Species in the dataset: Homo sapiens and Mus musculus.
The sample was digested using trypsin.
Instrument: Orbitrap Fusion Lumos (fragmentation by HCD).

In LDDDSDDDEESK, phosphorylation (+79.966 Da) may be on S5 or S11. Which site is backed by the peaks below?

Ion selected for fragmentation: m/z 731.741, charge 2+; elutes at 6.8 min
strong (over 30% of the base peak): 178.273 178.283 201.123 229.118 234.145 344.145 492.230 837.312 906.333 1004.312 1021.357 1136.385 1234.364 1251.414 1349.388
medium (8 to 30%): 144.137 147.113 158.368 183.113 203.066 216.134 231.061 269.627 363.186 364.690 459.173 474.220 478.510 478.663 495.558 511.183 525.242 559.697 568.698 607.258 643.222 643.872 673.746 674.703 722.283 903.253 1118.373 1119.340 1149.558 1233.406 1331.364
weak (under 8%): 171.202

The position is S5, as in LDDDS(ph)DDDEESK. The site that agrees with y2 at 234.145, y4 at 492.230 and y7 at 837.312 is S5 and not S11.

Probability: 99%
Assigned peaks:
147.113  y1
201.123  a2
203.066  internal DD-CO
216.134  y2-H2O
229.118  b2
231.061  internal DD
234.145  y2
344.145  b3
363.186  y3
459.173  b4
474.220  y4-H2O
492.230  y4
511.183  y9-H3PO4^2
568.698  y10-H3PO4^2
607.258  y5
643.222  b6-H3PO4
722.283  y6
837.312  y7
906.333  y8-H3PO4
1004.312  y8
1021.357  y9-H3PO4
1119.340  y9
1136.385  y10-H3PO4
1234.364  y10
1251.414  y11-H3PO4
1349.388  y11